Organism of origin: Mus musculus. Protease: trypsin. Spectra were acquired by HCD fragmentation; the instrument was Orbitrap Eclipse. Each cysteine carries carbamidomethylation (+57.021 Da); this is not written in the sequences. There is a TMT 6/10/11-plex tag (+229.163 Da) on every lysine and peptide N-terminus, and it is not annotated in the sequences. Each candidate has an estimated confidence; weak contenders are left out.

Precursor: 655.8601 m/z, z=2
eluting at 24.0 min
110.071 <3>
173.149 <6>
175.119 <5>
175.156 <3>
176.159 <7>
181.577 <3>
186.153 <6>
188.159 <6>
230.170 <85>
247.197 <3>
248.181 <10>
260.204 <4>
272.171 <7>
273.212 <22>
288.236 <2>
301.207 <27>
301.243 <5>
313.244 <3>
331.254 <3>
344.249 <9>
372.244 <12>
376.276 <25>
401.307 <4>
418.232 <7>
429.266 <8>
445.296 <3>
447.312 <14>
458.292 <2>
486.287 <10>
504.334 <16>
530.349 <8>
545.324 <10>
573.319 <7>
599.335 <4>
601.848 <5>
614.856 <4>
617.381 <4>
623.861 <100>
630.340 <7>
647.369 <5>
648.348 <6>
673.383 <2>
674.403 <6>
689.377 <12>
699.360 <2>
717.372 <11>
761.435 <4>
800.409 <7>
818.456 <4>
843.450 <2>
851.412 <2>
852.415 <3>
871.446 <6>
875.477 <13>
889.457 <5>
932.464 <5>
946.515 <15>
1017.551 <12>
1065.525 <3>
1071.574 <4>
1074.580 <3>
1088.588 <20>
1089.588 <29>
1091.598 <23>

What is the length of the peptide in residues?
Residues: 10.

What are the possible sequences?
{"AAGGSGSM[Oxidation]AK": "99%"}

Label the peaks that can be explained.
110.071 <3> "?"
173.149 <6> "?"
175.119 <5> "?"
175.156 <3> "?"
176.159 <7> "?"
181.577 <3> "?"
186.153 <6> "?"
188.159 <6> "?"
230.170 <85> "tag ion"
247.197 <3> "?"
248.181 <10> "?"
260.204 <4> "?"
272.171 <7> "?"
273.212 <22> "a1"
288.236 <2> "?"
301.207 <27> "b1"
301.243 <5> "?"
313.244 <3> "?"
331.254 <3> "?"
344.249 <9> "a2"
372.244 <12> "b2"
376.276 <25> "y1"
401.307 <4> "?"
418.232 <7> "?"
429.266 <8> "b3"
445.296 <3> "?"
447.312 <14> "y2"
458.292 <2> "a4"
486.287 <10> "b4"
504.334 <16> "?"
530.349 <8> "y3-CH4SO"
545.324 <10> "a5"
573.319 <7> "b5"
599.335 <4> "?"
601.848 <5> "?"
614.856 <4> "?"
617.381 <4> "y4-CH4SO"
623.861 <100> "precursor-CH4SO²⁺"
630.340 <7> "b6"
647.369 <5> "?"
648.348 <6> "?"
673.383 <2> "?"
674.403 <6> "y5-CH4SO"
689.377 <12> "a7"
699.360 <2> "b7-H2O"
717.372 <11> "b7"
761.435 <4> "y6-CH4SO"
800.409 <7> "b8-CH4SO"
818.456 <4> "y7-CH4SO"
843.450 <2> "?"
851.412 <2> "?"
852.415 <3> "?"
871.446 <6> "b9-CH4SO"
875.477 <13> "y8-CH4SO"
889.457 <5> "?"
932.464 <5> "?"
946.515 <15> "y9-CH4SO"
1017.551 <12> "?"
1065.525 <3> "?"
1071.574 <4> "?"
1074.580 <3> "?"
1088.588 <20> "?"
1089.588 <29> "?"
1091.598 <23> "?"

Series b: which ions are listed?
b1, b2, b3, b4, b5, b6 and b7.

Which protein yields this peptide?
Neuron navigator 1 (Nav1, Q8CH77), residues 52 to 61.

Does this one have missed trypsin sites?
No, none.

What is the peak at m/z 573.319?
The annotation at m/z 573.319 is b5, which stands for the first 5 residues (AAGGS), charge 1+.